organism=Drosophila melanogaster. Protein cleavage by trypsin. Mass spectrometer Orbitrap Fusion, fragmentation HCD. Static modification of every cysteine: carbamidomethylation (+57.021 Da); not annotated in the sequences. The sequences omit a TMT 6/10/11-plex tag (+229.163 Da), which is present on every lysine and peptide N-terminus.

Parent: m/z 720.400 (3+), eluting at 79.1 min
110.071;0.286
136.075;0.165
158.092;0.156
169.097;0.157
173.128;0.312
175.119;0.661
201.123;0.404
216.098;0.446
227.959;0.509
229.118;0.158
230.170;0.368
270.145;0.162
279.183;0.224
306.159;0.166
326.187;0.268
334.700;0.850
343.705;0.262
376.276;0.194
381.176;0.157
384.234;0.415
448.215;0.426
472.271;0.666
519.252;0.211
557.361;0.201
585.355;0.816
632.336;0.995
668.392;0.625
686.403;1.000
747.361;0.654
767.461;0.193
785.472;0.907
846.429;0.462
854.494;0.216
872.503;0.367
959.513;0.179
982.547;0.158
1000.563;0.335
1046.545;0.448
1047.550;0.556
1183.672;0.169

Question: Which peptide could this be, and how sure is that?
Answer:
- QNITVSQLSLVDLAGSER (prob. 99%)

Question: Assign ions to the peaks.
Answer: 175.119 y1, 448.215 y4, 519.252 y5, 632.336 y6, 747.361 y7, 846.429 y8, 959.513 y9, 1046.545 y10, 472.271 b2, 585.355 b3, 686.403 b4, 785.472 b5, 872.503 b6, 1000.563 b7, 158.092 y1-NH3, 216.098 y4-NH3++, 668.392 b4-H2O, 767.461 b5-H2O, 854.494 b6-H2O, 982.547 b7-H2O, 557.361 a3, 173.128 int TV-CO, 201.123 int TV, 229.118 int DL, 230.170 whole tag, 1047.550 y10 13C

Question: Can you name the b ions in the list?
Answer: b2, b3, b4, b5, b6 and b7.

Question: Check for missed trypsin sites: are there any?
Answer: Zero.